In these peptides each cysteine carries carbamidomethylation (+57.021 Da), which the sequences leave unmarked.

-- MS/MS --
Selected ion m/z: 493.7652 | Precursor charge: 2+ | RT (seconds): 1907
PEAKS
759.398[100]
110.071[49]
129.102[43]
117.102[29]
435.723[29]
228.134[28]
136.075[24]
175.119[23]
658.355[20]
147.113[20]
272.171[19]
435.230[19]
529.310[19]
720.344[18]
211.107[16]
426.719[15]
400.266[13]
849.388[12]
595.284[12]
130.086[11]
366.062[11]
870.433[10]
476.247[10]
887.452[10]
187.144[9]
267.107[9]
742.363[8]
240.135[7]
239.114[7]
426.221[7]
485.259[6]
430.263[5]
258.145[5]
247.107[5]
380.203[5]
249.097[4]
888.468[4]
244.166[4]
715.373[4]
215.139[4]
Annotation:
y1 +R: 175.119
y2 +P: 272.171
y3 +K: 400.266
y4 +E: 529.310
y5 +E: 658.355
y6 +T: 759.398
y6++: 380.203
y7 +Q: 887.452
b2 +VQ: 228.134
y7-NH3: 870.433
y7-H2O++: 435.230
y7-NH3++: 435.723
b2-NH3: 211.107
int(EK-H2O): 240.135
int(EK): 258.145
Matches:
1. VQTEEKPR, probability 0.99
PTMs: none | Molecular formula: C41H71N13O15 | Theoretical neutral mass: 985.5193 Da | Cleavages seen: 7 of 7 | Order not shown by the fragments: none

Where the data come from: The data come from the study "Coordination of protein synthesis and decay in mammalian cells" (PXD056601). The analysed material came from Mus musculus. Digestion: trypsin. Spectra from Orbitrap Exploris 480, fragmentation method HCD.